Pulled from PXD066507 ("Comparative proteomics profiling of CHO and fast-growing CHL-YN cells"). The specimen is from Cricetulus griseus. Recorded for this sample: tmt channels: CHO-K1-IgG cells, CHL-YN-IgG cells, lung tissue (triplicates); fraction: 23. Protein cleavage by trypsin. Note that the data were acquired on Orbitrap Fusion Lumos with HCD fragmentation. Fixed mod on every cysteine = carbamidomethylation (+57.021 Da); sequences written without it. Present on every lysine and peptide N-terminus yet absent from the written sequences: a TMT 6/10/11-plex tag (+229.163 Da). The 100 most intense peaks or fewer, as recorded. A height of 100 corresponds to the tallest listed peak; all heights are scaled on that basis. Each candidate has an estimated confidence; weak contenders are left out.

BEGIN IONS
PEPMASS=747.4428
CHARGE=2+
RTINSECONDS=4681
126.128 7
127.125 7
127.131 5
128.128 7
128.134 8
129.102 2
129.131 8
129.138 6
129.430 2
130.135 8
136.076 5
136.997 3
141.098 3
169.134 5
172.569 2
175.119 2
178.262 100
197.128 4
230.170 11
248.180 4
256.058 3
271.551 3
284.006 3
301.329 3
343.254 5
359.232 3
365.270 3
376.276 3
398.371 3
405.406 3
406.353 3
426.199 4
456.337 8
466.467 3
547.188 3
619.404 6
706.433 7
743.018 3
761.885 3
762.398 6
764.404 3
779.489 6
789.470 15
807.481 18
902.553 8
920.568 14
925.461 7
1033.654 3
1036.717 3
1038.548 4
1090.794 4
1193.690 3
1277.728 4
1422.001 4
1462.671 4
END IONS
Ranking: {"IIYSTLLQNSI": "secure"}
PTMs: only the fixed ones
Molecular formula: C66[13C]4H117N14[15N]O20
Precursor mass error: +0.4 ppm
Share of listed intensity explained: 44%
Cleavages seen: 7 of 10
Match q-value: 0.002
Measured neutral mass: 1492.871 Da
Order not fixed by the main ion series: Q8-I11
Explained peaks: reporter ion 126.128, reporter ion 127.125, reporter ion 127.131, reporter ion 128.128, reporter ion 128.134, reporter ion 129.131, reporter ion 129.138, reporter ion 130.135, Y immonium 136.076, tag ion 230.170, b1 343.254, b2 456.337, b3 619.404, b4 706.433, a5 779.489, b5-H2O 789.470, b5 807.481, b6-H2O 902.553, b6 920.568, b7 1033.654, y9 1038.548